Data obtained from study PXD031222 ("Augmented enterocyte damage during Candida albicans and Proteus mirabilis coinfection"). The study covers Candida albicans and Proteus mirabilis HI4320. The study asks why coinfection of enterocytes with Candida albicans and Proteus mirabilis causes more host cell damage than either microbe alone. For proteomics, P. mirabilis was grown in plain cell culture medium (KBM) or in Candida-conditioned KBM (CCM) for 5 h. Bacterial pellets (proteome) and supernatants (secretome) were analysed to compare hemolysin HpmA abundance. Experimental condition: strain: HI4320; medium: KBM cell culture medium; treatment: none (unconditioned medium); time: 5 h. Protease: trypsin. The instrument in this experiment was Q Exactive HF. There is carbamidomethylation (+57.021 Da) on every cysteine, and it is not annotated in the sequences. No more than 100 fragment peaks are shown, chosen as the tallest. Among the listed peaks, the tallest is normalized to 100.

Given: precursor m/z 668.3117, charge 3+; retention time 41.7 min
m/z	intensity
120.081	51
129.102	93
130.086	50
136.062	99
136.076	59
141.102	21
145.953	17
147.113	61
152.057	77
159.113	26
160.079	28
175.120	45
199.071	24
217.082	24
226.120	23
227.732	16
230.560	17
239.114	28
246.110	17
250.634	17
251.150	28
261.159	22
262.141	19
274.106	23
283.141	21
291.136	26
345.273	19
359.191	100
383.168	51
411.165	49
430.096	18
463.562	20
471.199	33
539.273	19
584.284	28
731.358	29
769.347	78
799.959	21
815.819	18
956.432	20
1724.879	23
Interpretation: MTTHLFTSESVSEGHPDK
ID confidence: fairly confident, 90%
Formula: C85H131N23O31S | Monoisotopic mass: 2001.9102 Da | Bond coverage: 7 of 17 | Protein's organism: Proteus mirabilis
Annotated peaks: imm(F) 120.081, y1-18 129.102, y1-17 130.086, y1 147.113, y2 262.141, y3 359.191, int. SEGH 411.165, b4 471.199, b5 584.284, b6 731.358, y7 769.347